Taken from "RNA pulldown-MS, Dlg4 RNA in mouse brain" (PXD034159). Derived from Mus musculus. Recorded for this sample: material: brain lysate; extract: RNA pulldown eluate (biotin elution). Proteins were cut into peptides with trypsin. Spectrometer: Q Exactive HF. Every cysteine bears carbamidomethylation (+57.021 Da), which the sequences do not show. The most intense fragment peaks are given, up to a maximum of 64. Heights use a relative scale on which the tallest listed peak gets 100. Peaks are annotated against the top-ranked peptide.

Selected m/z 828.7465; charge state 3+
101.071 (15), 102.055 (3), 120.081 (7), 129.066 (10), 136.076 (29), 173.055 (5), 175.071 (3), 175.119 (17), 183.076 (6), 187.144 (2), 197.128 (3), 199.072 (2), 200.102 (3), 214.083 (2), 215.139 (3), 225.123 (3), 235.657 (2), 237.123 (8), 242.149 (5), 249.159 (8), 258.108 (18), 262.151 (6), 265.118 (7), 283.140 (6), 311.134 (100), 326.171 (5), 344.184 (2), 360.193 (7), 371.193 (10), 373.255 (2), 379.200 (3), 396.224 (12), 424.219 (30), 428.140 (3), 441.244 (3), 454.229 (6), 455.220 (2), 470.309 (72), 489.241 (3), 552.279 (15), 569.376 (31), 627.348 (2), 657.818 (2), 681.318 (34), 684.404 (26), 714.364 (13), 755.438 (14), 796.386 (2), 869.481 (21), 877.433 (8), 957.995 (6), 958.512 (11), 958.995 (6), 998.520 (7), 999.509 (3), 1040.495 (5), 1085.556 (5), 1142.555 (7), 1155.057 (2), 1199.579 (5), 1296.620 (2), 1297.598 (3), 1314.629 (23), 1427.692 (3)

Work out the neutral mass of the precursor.
Neutral mass: 2483.218 Da; formula: (m/z − 1.00728) × 3.

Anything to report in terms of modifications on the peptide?
Yes; cyclisation to pyroglutamate on the N-terminus.

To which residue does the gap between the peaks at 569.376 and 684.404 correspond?
The spacing comes out at 115.028. That corresponds to aspartate (D), residue mass 115.027.

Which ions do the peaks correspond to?
101.071 = imm Q, 102.055 = imm E, 136.076 = imm Y, 175.119 = y(1), 183.076 = b(2), 187.144 = internal-LT-CO, 197.128 = internal-VP, 200.102 = internal-AQ, 215.139 = internal-LT, 235.657 = y(4)++, 237.123 = internal-TY-CO, 242.149 = internal-QL, 258.108 = internal-QE, 265.118 = internal-TY, 283.140 = a(3), 311.134 = b(3), 326.171 = internal-ELT-H2O, 344.184 = internal-ELT, 371.193 = internal-LQE, 373.255 = y(3), 396.224 = a(4), 424.219 = b(4), 441.244 = internal-AQLQ, 470.309 = y(4), 552.279 = b(5), 569.376 = y(5), 681.318 = b(6), 684.404 = y(6), 755.438 = y(7), 869.481 = y(8), 877.433 = b(8)-H2O, 998.520 = y(9), 1040.495 = b(9)-H2O, 1085.556 = y(10), 1296.620 = y(13)-NH3

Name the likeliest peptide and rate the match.
[-17.0265]-QAQLQELTYLNGGSENADVPVVR
Match probability: 0.99